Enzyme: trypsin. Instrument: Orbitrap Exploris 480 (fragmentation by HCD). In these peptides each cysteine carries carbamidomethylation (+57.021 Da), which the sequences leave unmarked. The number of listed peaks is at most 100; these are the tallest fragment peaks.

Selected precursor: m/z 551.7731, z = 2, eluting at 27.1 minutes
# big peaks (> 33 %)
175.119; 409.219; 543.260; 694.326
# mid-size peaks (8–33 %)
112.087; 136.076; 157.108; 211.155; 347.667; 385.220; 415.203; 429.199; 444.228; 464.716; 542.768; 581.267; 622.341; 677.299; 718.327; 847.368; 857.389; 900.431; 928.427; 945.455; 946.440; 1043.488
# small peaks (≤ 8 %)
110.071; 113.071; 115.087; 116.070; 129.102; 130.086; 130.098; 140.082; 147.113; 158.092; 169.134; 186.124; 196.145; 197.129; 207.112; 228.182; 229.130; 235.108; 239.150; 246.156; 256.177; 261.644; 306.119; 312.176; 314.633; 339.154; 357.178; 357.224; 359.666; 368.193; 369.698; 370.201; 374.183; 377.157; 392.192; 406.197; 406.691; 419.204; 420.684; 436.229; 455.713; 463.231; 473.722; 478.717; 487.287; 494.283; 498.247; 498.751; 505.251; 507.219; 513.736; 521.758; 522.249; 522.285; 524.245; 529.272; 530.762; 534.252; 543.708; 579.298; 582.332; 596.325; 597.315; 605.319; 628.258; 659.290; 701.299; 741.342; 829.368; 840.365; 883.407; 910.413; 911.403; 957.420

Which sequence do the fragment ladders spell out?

The uncharged mass of the precursor at m/z 551.7731 (2+) is 1101.532 Da.

For the y series, read from the C-terminus and start from water plus a proton (19.018):
y1 175.119: +156.101 = R
y2 246.156: +71.037 = A
y3 409.219: +163.063 = Y
y4 524.245: +115.026 = D
y5 581.267: +57.022 = G
y6 718.327: +137.060 = H
y7 847.368: +129.041 = E
y8 946.440: +99.072 = V
From the end of the y ladder to the whole peptide (MH+): 156.10 = R

b ladder, read from the N-terminal end, beginning with a proton (1.007):
b2 256.177: +255.170 = a gap that could be R + V
b3 385.220: +129.043 = E
b5 579.298: +194.078 = a gap that could be G + H
b6 694.326: +115.028 = D
b7 857.389: +163.063 = Y
b8 928.427: +71.038 = A
Taking water and the last b ion from MH+ leaves 156.10 = R

The peptide matched here is RVEHGDYAR; its mass is calculated as 1101.532 Da.

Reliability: very strong, 99%
Annotated peaks: y1 175.119, y2 246.156, y3 409.219, y4 524.245, y5 581.267, y6 718.327, y6(2+) 359.666, y7 847.368, y8 946.440, y8(2+) 473.722, b2 256.177, b3 385.220, b4(2+) 261.644, b5 579.298, b6 694.326, b6(2+) 347.667, b7 857.389, b7(2+) 429.199, b8 928.427, b8(2+) 464.716, y1-18 157.108, y1-17 158.092, y2-17 229.130, y3-17 392.192, y4-17 507.219, y6-17 701.299, b2-17 239.150, b3-17 368.193, b4-17 505.251, b6-17 677.299, b6-17(2+) 339.154, b7-17 840.365, b7-17(2+) 420.684, b8-18 910.413, b8-17 911.403, b8-18(2+) 455.713, a2 228.182, a3 357.224, a8 900.431, precursor-18(2+) 542.768, precursor-17(2+) 543.260, int. YA-28 207.112, int. YA 235.108, H immonium 110.071, R-17 immonium 112.087, Y immonium 136.076